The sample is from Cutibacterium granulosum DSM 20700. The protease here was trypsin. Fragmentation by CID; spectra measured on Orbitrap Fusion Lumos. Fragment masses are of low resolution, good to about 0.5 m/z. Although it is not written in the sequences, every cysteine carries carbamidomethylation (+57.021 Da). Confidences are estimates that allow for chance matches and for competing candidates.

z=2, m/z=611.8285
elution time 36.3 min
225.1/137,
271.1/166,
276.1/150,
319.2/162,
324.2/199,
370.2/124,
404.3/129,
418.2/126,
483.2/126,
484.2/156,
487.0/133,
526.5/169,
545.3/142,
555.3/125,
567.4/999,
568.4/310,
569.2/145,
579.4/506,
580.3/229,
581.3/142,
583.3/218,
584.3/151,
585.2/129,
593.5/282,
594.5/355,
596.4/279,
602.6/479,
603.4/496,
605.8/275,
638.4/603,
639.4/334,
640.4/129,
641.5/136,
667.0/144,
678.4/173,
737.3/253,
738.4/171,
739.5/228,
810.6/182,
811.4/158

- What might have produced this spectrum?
  AVLEATAYQTR
ID confidence: 99%

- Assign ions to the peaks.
  404.3 is y3, 484.2 is b5, 567.4 is y4, 568.4 is y4 isotope, 602.6 is p-H2O++, 638.4 is y5, 639.4 is y5 isotope, 739.5 is y6, 810.6 is y7

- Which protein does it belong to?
  Glycerol kinase (glpK, A0A9X5LUC9), residues 383 to 393 (other genes whose proteins hold it: 1).

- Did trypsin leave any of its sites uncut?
  None were missed.

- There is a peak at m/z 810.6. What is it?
  m/z 810.6 represents y7, namely the last 7 residues (ATAYQTR), charge 1+.

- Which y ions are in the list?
  y3, y4, y5, y6 and y7.